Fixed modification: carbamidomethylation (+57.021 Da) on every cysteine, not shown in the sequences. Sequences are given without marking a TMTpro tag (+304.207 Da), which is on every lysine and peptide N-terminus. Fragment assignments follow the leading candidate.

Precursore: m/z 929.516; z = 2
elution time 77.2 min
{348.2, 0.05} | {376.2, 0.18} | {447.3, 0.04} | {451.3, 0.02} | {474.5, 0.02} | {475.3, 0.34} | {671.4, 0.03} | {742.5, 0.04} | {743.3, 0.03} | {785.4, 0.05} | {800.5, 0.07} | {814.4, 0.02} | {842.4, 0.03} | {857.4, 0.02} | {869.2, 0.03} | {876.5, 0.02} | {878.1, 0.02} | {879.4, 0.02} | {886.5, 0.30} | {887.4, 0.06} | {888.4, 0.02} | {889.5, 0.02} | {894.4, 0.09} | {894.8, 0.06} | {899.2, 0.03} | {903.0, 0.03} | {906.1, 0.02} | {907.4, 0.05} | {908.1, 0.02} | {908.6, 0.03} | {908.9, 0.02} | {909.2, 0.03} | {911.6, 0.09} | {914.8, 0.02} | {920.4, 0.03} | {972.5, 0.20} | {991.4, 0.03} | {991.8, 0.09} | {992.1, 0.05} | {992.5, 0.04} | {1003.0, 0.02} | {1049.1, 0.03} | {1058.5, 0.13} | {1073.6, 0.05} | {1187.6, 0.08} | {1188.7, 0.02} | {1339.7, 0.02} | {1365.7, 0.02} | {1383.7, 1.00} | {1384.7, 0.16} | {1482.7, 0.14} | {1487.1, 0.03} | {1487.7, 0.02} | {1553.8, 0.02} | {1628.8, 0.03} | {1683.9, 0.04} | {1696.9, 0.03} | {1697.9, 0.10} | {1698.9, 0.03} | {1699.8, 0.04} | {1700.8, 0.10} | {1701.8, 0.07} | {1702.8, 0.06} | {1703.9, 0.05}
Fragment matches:
| m/z | ion |
|---|---|
| 785.4 | y_7 |
| 886.5 | y_8 |
| 1058.5 | y_10 |
| 1187.6 | y_11 |
| 1383.7 | y_13 |
| 1482.7 | y_14 |
| 376.2 | b_1 |
| 475.3 | b_2 |
| 800.5 | b_5 |
| 972.5 | b_7 |
| 1073.6 | b_8 |
| 1683.9 | b_14 |
| 1365.7 | y_13-H2O |
| 1553.8 | b_13-NH3 |
| 348.2 | a_1 |
| 447.3 | a_2 |
| 920.4 | precursor-H2O^2 |
| 887.4 | y_8 13C |
| 1188.7 | y_11 13C |
| 1384.7 | y_13 13C |
Candidate: AVPVEGDTPLSEALR
How sure: 0.99
Monoisotopic mass: 1857.0168 Da
Cleavages seen: 7 of 14
Source protein: Zn-dependent protease (KY5_1454c, A0A291Q4D7)
Species: Streptomyces formicae
Measured neutral mass: 1857.017 Da
Order not shown by the fragments: P3-V4, G6-D7, P9-L14

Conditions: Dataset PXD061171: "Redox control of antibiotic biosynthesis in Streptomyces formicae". The sample analysed here came from Streptomyces formicae. Sample conditions: material: whole-cell biomass; medium: SFM agar; time: 5 days growth. The digesting enzyme was trypsin. For these measurements the instrument was Orbitrap Eclipse and fragmentation was done by CID. Fragment tolerance: 0.5 m/z.